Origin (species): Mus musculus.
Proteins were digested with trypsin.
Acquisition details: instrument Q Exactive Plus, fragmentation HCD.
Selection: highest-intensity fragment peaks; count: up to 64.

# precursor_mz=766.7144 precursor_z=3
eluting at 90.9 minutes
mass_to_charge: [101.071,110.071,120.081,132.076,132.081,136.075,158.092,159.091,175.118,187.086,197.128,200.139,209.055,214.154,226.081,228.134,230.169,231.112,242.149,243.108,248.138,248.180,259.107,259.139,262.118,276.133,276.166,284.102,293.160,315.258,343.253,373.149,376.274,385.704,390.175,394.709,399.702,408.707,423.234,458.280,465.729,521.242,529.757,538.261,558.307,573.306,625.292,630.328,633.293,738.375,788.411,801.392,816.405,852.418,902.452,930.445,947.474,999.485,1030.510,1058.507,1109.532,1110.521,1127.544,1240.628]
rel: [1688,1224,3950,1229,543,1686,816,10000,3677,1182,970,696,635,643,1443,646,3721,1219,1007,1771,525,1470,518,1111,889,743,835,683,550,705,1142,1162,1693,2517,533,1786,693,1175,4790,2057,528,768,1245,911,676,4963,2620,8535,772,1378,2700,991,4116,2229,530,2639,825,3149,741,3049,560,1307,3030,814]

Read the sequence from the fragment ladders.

The precursor at m/z 766.7144 with charge 3+ has a neutral mass of 2297.121 Da.

y ions in order from the C-terminus, measured from water plus a proton (19.018):
y1 175.118: +156.100 = R
y2 276.166: +101.048 = T
y3 423.234: +147.068 = F
y4 538.261: +115.027 = D
y5 625.292: +87.031 = S
y6 738.375: +113.083 = L/I
y7 852.418: +114.043 = N
y8 999.485: +147.067 = F
y9 1127.544: +128.059 = Q
y10 1240.628: +113.084 = L/I
MH+ minus the last y ion: 1057.50 = a stretch that the mass alone does not identify

Here is the b series, read from the N-terminus and starting from a proton (1.007):
b1 343.253: +342.246 = L/I with the terminal +229.16
b2 458.280: +115.027 = D
b3 573.306: +115.026 = D
b4 630.328: +57.022 = G
b5 816.405: +186.077 = W
b6 930.445: +114.040 = N
b7 1058.507: +128.062 = Q

This spectrum was matched to [TMT6plex]-LDDGWNQIQFNLSDFTR, which has a computed mass of 2297.128 Da. The mass differences alone cannot distinguish L from I.

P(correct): 99%
Peak annotations: 101.071 -> Imm-Q, 120.081 -> Imm-F, 158.092 -> y1-NH3, 159.091 -> Imm-W, 175.118 -> y1, 200.139 -> internal NL-CO, 214.154 -> internal QI-CO, 228.134 -> internal NL, 230.169 -> whole tag, 242.149 -> internal QI, 243.108 -> internal NQ, 248.138 -> internal QF-CO, 259.139 -> y2-NH3, 262.118 -> internal FN, 276.133 -> internal QF, 276.166 -> y2, 315.258 -> a1, 343.253 -> b1, 390.175 -> internal QFN, 423.234 -> y3, 458.280 -> b2, 538.261 -> y4, 573.306 -> b3, 625.292 -> y5, 630.328 -> b4, 738.375 -> y6, 788.411 -> a5, 816.405 -> b5, 852.418 -> y7, 902.452 -> a6, 930.445 -> b6, 999.485 -> y8, 1030.510 -> a7, 1058.507 -> b7, 1109.532 -> y9-H2O, 1110.521 -> y9-NH3, 1127.544 -> y9, 1240.628 -> y10